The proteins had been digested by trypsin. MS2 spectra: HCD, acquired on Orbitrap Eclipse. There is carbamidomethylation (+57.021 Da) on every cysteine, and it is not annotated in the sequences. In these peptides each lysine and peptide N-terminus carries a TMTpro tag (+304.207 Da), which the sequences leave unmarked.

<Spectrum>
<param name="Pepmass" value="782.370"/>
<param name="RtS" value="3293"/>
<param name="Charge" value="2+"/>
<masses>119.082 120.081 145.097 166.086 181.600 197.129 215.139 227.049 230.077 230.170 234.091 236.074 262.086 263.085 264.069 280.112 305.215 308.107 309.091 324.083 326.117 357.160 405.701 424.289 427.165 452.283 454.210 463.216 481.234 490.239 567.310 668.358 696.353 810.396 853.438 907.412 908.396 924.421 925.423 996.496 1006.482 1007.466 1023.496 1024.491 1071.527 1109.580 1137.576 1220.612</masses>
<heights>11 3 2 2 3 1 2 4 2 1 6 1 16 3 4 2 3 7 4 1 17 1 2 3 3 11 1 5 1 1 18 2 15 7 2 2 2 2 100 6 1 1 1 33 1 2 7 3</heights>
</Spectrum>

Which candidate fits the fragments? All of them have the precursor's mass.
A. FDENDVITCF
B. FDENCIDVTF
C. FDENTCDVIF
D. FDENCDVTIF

The answer is A. Matched b and y fragment ions: 10 for A, 6 for B, 5 for C and 5 for D.

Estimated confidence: secure, 99%
Assignments:
b5	925.423
b6	1024.491
b2	567.310
y2	326.117
int. TC	262.086
b3	696.353
b1	452.283
b4	810.396
b7	1137.576
y2-H2O	308.107
a6	996.496
int. TC-CO	234.091
b8-H2O	1220.612
y3	427.165
imm(F)	120.081
a1	424.289
intact tag	305.215
b5-NH3	908.396
y1	166.086
b5-H2O	907.412
int. ND	230.077
a3	668.358
int. IT	215.139
a7	1109.580
b6-NH3	1007.466
int. IT-H2O	197.129
b6-H2O	1006.482